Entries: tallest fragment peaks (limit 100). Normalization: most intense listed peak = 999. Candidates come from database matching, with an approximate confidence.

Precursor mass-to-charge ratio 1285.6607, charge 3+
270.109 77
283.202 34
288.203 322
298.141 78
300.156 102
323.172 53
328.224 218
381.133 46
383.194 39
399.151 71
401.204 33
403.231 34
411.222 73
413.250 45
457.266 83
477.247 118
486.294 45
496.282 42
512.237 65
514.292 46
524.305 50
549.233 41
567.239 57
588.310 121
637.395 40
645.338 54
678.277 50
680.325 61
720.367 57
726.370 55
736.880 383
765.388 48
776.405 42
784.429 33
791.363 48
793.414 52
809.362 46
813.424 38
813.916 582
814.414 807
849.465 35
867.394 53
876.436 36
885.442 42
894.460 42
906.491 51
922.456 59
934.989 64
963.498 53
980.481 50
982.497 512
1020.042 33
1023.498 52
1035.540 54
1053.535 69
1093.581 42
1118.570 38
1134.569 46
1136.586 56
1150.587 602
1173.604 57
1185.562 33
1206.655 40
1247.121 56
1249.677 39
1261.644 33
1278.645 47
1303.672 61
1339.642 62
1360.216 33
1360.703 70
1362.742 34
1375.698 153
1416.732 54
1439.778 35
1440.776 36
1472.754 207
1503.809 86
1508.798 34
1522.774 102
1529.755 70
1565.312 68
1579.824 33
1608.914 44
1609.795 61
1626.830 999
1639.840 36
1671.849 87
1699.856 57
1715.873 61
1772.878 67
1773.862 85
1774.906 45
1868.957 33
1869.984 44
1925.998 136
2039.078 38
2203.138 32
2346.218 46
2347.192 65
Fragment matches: y2 = 288.20, y3 = 403.23, y5 = 588.31, y7 = 814.41, y8 = 885.44, y9 = 982.50, y10 = 1053.54, y11 = 1150.59, y12 = 1278.65, y13 = 1375.70, y14 = 1472.75, y14++ = 736.88, y15 = 1529.76, y15++ = 765.39, y16 = 1626.83, y16++ = 813.92, y17 = 1868.96, y17++ = 934.99, y18 = 1926.00, y18++ = 963.50, y19 = 2039.08, y19++ = 1020.04, y22 = 2346.22, y22++ = 1173.60, y23++ = 1247.12, y24++ = 1303.67, y25++ = 1360.22, y26++ = 1416.73, y29++ = 1565.31, y32++ = 1699.86, b3 = 328.22, b4 = 457.27, b5 = 514.29, b7 = 726.37, b9 = 894.46, b10 = 1023.50, b11 = 1136.59, b12 = 1249.68, b13 = 1362.74, y10-H2O = 1035.54, y16-NH3 = 1609.80, b5-H2O = 496.28, b9-H2O = 876.44, b11-H2O = 1118.57, a5 = 486.29, GPD internal = 270.11, PAE internal = 298.14, LEG internal = 300.16, PPQ internal = 323.17, EGPD internal = 399.15, PAEL internal = 411.22, LGK[GG] internal = 413.25, PGPPQ internal = 477.25, PAELL internal = 524.31, PAELLL internal = 637.40
Proposed peptide: TLLEGPDPAELLLM[Oxidation]GSYLGK[GG]PGPPQPAPAPEGQDLR (99%)
Elemental formula: C171H272N44O55S
Monoisotopic mass: 3853.9560 Da
Share of listed intensity explained: 77%
Bond coverage: 26 of 35
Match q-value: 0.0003
Source protein: Nuclear envelope pore membrane protein POM 121C (POM121C, A8CG34)
Organism: Homo sapiens
Observed mass: 3853.960 Da
Order not fixed by the main ion series: T1-L3, P6-D7, P8-A9, G15-Y17, P30-E31, G32-Q33, L35-R36

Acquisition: Derived from Homo sapiens. Experimental condition: strain: HAP1; material: cells; dose: 5 µM; time: 4 hours; extract: diGly (ubiquitin remnant) peptide enrichment. Proteolysis: trypsin. Instrument = Q Exactive Plus; fragmentation = HCD.